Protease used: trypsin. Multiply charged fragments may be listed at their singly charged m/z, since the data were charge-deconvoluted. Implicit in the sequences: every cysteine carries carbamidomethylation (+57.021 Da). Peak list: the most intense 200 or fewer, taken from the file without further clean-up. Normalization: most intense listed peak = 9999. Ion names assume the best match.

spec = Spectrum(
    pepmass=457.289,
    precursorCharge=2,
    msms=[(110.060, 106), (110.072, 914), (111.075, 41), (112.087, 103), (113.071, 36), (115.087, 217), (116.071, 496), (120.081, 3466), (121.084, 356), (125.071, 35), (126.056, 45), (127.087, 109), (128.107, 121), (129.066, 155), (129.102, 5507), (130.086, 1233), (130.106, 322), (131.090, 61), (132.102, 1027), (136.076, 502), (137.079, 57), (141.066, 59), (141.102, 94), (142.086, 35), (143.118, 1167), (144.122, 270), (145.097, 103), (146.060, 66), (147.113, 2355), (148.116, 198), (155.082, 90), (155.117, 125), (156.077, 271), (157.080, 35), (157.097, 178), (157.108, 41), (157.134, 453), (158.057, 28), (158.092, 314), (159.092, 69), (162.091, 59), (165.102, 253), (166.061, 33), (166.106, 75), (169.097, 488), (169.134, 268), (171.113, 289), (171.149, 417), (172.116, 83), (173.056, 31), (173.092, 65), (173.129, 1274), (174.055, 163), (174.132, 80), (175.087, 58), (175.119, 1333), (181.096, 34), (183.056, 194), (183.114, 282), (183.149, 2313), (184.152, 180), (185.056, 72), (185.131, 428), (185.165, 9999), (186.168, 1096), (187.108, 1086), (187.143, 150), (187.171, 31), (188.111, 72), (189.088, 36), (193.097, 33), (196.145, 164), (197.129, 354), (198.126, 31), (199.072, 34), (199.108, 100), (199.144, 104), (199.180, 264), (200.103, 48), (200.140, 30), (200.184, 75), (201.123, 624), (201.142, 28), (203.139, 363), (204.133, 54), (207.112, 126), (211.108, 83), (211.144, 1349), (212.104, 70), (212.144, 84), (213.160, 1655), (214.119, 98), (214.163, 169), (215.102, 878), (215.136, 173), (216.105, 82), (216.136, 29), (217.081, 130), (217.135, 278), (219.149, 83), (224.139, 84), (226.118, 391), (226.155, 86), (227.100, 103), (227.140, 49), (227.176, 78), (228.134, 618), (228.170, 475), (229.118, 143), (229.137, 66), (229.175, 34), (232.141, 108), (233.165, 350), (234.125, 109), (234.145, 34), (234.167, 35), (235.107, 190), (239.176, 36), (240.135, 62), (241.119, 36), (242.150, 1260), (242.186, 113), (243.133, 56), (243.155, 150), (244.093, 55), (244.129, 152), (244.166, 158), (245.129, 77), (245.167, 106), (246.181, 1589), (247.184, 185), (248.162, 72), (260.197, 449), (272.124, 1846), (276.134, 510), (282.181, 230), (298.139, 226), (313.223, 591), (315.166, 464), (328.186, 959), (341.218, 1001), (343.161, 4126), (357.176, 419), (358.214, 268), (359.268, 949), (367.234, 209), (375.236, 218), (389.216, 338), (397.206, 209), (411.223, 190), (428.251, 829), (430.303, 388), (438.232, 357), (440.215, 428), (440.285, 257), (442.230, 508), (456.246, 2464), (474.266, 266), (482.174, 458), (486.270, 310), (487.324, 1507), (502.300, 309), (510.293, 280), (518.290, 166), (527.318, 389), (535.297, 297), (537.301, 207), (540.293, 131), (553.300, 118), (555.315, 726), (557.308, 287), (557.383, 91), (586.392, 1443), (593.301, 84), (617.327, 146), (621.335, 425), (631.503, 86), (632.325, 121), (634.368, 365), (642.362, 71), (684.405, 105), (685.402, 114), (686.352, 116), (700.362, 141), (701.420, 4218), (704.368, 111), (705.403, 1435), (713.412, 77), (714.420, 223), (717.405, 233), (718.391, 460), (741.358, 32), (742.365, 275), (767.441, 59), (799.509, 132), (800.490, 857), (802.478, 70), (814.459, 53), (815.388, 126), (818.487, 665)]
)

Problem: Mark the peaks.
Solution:
147.113 → y1 +K
246.181 → y2 +V
359.268 → y3 +L
430.303 → y4 +A
487.324 → y5 +G
244.166 → y5++
586.392 → y6 +V
701.420 → y7 +D
800.490 → y8 +V
213.160 → b2 +LV
328.186 → b3 +D
555.315 → b6 +VGA
129.102 → y1-H2O
130.086 → y1-NH3
228.170 → y2-H2O
537.301 → b6-H2O
185.165 → a2
527.318 → a6
228.134 → internal VGA
242.150 → internal GAL
272.124 → internal DVG
341.218 → internal VGAL
343.161 → internal DVGA
130.106 → y1-H2O M+1
131.090 → y1-NH3 M+1
148.116 → y1 M+1
186.168 → a2 M+1
187.171 → a2 M+2
214.163 → b2 M+1
229.137 → internal VGA M+1
229.175 → y2-H2O M+1
243.155 → internal GAL M+1
247.184 → y2 M+1

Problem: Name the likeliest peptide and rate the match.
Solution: LVDVGALVK, 99%

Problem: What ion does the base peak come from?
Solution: That's a2 at m/z 185.165, in other words the first 2 residues (LV), charge 1+, minus CO.